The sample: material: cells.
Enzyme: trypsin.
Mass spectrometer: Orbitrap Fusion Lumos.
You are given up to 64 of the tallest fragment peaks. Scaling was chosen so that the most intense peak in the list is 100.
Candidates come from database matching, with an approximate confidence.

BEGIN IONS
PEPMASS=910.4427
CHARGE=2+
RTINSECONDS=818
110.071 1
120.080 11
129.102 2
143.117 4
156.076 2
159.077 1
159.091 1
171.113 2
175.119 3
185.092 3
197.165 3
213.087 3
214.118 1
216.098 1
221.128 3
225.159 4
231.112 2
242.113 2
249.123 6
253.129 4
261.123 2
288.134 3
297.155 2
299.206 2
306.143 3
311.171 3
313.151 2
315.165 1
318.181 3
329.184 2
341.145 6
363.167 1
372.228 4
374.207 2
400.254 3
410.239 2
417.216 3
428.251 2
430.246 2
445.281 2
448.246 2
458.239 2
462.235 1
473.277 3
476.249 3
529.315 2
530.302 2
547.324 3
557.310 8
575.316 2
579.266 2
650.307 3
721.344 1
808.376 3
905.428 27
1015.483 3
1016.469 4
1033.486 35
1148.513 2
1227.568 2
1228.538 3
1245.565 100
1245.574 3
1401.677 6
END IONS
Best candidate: GLFTGVPDQPSAAMSWR (prob. 99%)
Formula: C81H122N22O24S
Precursor mass error: -0.8 ppm
Bond coverage: 12 of 16
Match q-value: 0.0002
Order not fixed by the main ion series: G1-L2, T4-G5, M14-W16
Assigned peaks:
- immonium F, 120.080
- a2, 143.117
- internal-TG, 159.077
- immonium W, 159.091
- b2, 171.113
- y1, 175.119
- internal-PS, 185.092
- internal-PD, 213.087
- internal-FT-28, 221.128
- internal-FT-18, 231.112
- internal-FT, 249.123
- internal-FTG-18, 288.134
- internal-FTG, 306.143
- internal-QPS, 313.151
- b3, 318.181
- internal-PDQ, 341.145
- b5-18, 458.239
- b5, 476.249
- a6, 547.324
- b6-18, 557.310
- b6, 575.316
- y4, 579.266
- y5, 650.307
- y6, 721.344
- y7, 808.376
- y8, 905.428
- y9-18, 1015.483
- y9-17, 1016.469
- y9, 1033.486
- y10, 1148.513
- y11-17, 1228.538
- y11, 1245.565